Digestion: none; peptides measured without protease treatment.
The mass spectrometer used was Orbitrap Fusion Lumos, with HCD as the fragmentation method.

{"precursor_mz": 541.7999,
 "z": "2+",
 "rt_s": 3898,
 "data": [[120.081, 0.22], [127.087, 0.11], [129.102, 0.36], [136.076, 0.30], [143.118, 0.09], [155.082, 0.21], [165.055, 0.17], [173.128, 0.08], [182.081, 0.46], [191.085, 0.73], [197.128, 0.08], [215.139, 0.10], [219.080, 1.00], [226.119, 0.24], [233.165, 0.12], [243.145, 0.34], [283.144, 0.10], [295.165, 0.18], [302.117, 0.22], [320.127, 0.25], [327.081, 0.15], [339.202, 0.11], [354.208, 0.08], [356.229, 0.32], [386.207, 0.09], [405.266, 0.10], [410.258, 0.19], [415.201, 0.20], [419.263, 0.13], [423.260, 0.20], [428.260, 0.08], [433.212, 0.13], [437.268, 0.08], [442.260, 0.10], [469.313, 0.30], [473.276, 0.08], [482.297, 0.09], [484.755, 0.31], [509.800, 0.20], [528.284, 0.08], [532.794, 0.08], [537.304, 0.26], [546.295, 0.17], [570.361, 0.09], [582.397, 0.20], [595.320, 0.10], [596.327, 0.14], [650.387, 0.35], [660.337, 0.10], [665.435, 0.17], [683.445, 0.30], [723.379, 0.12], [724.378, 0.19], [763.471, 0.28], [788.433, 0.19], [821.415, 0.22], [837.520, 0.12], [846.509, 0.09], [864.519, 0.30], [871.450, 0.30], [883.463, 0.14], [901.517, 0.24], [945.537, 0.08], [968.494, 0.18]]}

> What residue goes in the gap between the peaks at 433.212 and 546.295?
Measured gap 113.083 versus residue mass 113.084: a match to leucine or isoleucine (L/I).

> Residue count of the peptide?
It has 9 residues.

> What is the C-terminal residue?
That is tyrosine (Y).

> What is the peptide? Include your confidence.
* M[Oxidation]ATLLNKLY: 99%

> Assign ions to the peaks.
136.076 (immonium Y) | 155.082 (b2-CH4SO) | 182.081 (y1) | 191.085 (a2) | 197.128 (internal TL-H2O) | 215.139 (internal TL) | 219.080 (b2) | 243.145 (internal NK) | 295.165 (y2) | 302.117 (b3-H2O) | 320.127 (b3) | 356.229 (internal LNK) | 386.207 (b7-NH3 2+) | 415.201 (b4-H2O) | 423.260 (y3) | 433.212 (b4) | 442.260 (b8-H2O 2+) | 469.313 (internal LLNK) | 482.297 (b5-CH4SO) | 509.800 (parent-CH4SO 2+) | 528.284 (b5-H2O) | 532.794 (parent-H2O 2+) | 537.304 (y4) | 546.295 (b5) | 650.387 (y5) | 660.337 (b6) | 763.471 (y6) | 788.433 (b7) | 837.520 (b8-CH4SO) | 846.509 (y7-H2O) | 864.519 (y7) | 901.517 (b8)